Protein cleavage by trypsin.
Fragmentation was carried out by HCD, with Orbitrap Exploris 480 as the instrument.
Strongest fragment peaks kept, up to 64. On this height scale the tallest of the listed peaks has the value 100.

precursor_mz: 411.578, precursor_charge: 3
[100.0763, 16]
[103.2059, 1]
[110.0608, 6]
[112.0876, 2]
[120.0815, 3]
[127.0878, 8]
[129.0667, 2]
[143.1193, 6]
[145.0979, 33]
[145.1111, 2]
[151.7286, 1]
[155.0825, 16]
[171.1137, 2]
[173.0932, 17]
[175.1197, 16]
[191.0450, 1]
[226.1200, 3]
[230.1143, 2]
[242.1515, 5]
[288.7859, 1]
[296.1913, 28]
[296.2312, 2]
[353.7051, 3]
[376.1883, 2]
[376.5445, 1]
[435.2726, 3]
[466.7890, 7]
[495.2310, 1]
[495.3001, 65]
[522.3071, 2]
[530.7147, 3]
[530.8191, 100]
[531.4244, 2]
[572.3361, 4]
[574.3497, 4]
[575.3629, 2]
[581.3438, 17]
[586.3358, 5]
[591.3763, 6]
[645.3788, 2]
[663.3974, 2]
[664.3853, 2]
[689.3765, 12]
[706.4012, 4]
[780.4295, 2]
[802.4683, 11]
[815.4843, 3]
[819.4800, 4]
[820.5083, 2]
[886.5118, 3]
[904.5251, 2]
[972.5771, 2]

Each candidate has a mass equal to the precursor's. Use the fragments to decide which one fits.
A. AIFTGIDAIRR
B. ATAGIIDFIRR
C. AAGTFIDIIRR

B fits best.

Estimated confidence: secure, 99%
What each peak is: [(175.1197, "y1"), (591.3763, "y4"), (296.1913, "y4^2"), (706.4012, "y5"), (353.7051, "y5^2"), (819.4800, "y6"), (466.7890, "y7^2"), (495.3001, "y8^2"), (530.8191, "y9^2"), (581.3438, "y10^2"), (173.0932, "b2"), (574.3497, "y4-17"), (689.3765, "y5-17"), (802.4683, "y6-17"), (522.3071, "y9-17^2"), (572.3361, "y10-18^2"), (155.0825, "b2-18"), (226.1200, "b3-18"), (145.0979, "a2"), (129.0667, "internal AG"), (143.1193, "internal GI-28"), (171.1137, "internal GI"), (230.1143, "internal TAG"), (242.1515, "internal AGI"), (376.1883, "internal IDF"), (112.0876, "immonium R-17"), (120.0815, "immonium F")]